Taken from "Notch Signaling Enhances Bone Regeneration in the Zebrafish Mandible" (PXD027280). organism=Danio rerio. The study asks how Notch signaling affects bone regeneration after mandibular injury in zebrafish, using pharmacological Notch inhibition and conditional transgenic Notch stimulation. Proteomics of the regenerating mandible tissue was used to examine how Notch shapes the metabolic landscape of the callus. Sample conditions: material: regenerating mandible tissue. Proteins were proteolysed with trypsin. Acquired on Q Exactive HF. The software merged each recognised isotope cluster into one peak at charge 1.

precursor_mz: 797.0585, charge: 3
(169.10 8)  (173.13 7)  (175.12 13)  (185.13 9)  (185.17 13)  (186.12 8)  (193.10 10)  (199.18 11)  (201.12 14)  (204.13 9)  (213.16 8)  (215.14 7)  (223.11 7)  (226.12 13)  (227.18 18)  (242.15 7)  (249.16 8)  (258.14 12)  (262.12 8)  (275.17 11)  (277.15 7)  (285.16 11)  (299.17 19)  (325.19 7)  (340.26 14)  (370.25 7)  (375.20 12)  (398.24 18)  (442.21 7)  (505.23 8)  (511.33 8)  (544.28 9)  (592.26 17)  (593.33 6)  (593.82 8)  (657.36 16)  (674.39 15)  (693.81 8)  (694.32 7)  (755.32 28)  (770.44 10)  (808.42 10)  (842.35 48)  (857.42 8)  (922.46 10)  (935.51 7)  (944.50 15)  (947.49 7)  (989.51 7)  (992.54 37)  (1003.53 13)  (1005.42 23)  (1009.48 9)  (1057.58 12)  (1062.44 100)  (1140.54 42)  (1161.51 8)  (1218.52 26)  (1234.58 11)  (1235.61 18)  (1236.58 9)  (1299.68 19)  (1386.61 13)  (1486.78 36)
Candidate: IANVLYIESPAGVGYSYSDDQK
Confidence: 99%
Close rivals: n/a
Modifications: none | Mass error: +2.2 ppm | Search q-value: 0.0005 | From protein: Carboxypeptidase (si:ch211-122f10.4, F1QYP6) | Position in protein: 112-133
Ions assigned: 169.10 = internal-PA | 185.13 = b2 | 185.17 = internal-VL-CO | 213.16 = internal-VL | 226.12 = internal-PAG | 249.16 = internal-LY-CO | 258.14 = y2-NH3 | 275.17 = y2 | 277.15 = internal-LY | 285.16 = internal-ANV | 299.17 = b3 | 325.19 = internal-PAGV | 370.25 = a4 | 398.24 = b4 | 505.23 = y4 | 511.33 = b5 | 592.26 = y5 | 657.36 = b6-NH3 | 674.39 = b6 | 693.81 = y13^2 | 755.32 = y6 | 770.44 = b7-NH3 | 842.35 = y7 | 1003.53 = b9 | 1005.42 = y8 | 1062.44 = y9 | 1161.51 = y10 | 1218.52 = y11 | 1386.61 = y13